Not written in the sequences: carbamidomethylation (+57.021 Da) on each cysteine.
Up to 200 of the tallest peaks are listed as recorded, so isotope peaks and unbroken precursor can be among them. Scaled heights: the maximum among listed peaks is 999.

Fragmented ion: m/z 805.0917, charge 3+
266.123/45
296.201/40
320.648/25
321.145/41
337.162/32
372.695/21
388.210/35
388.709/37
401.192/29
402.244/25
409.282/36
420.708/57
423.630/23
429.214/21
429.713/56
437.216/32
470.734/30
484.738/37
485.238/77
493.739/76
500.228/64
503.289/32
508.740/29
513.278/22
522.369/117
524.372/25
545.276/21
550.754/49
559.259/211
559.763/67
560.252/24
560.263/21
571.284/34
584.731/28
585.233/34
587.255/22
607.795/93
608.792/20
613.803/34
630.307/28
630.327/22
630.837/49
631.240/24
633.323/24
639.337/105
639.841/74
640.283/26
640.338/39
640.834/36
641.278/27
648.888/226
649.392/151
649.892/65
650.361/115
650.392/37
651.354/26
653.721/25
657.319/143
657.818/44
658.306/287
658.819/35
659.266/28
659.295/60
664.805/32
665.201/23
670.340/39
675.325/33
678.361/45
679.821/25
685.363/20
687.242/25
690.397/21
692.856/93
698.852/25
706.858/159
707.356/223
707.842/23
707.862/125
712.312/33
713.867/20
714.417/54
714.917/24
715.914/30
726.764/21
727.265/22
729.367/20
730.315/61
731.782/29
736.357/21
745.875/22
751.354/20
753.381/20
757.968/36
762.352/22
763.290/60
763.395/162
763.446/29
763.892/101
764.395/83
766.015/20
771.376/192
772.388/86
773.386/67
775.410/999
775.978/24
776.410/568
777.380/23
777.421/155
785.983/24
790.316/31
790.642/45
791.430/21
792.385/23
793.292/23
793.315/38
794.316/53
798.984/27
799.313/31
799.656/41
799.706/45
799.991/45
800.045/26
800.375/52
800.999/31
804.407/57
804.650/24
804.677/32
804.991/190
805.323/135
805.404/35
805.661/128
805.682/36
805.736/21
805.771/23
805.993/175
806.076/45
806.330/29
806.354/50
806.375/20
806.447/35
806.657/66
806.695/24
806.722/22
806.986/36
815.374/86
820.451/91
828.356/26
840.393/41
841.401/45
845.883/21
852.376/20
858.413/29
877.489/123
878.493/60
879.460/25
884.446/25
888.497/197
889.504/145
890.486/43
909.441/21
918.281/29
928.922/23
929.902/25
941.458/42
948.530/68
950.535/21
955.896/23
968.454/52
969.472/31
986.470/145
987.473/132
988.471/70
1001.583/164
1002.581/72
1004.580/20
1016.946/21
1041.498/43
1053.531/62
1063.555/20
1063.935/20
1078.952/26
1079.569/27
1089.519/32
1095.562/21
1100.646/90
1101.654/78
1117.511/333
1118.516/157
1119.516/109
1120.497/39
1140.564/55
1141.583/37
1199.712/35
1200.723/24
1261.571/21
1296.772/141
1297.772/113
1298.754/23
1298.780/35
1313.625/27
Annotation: 266.12 [b2]; 320.65 [b6-18(2+)]; 337.16 [b3]; 388.21 [y6(2+)]; 409.28 [int PVVL]; 420.71 [b8-18(2+)]; 429.71 [b8(2+)]; 437.22 [y3]; 484.74 [b9-18(2+)]; 493.74 [b9(2+)]; 500.23 [b4]; 522.37 [int PVVLI]; 550.75 [b10-17(2+)]; 559.26 [b10(2+)]; 559.76 [b10(2+) M+1]; 560.26 [b10(2+) M+2]; 587.26 [b5]; 607.80 [b11(2+)]; 640.28 [b6-18]; 641.28 [b6-17]; 648.89 [y11(2+)]; 649.39 [y11(2+) M+1]; 649.89 [y11(2+) M+2]; 650.39 [y11(2+) M+3]; 657.32 [b12(2+)]; 657.82 [b12(2+) M+1]; 658.31 [b6]; 678.36 [y5]; 706.86 [b13(2+)]; 707.36 [b13(2+) M+1]; 707.86 [b13(2+) M+2]; 714.42 [y12(2+)]; 714.92 [y12(2+) M+1]; 753.38 [b7-18]; 763.40 [b14(2+)]; 763.89 [b14(2+) M+1]; 764.40 [b14(2+) M+2]; 771.38 [b7]; 775.41 [y6]; 776.41 [y6 M+1]; 840.39 [b8-18]; 858.41 [b8]; 888.50 [y7]; 889.50 [y7 M+1]; 948.53 [y17-18(2+)]; 968.45 [b9-18]; 986.47 [b9]; 987.47 [b9 M+1]; 988.47 [b9 M+2]; 1001.58 [y8]; 1002.58 [y8 M+1]; 1089.52 [a10]; 1100.65 [y9]; 1101.65 [y9 M+1]; 1117.51 [b10]; 1118.52 [b10 M+1]; 1119.52 [b10 M+2]; 1199.71 [y10]; 1200.72 [y10 M+1]; 1296.77 [y11]; 1297.77 [y11 M+1]; 1298.78 [y11 M+2]; 1313.63 [b12]
Top hit: HQAYSAISQMPVVLIPIQFDR - 99%
Chemical formula: C110H173N29O30S
Calculated monoisotopic mass: 2412.2624 Da
Precursor mass error: -3.8 ppm
Bonds covered: 16 of 20
Observed mass: 2412.253 Da

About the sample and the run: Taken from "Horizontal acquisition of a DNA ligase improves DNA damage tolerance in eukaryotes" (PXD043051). In terms of species, the sample is from Adineta vaga. Conditions of this sample: material: whole animal soluble protein extract. The digest was prepared with trypsin. Spectra were acquired on timsTOF Pro.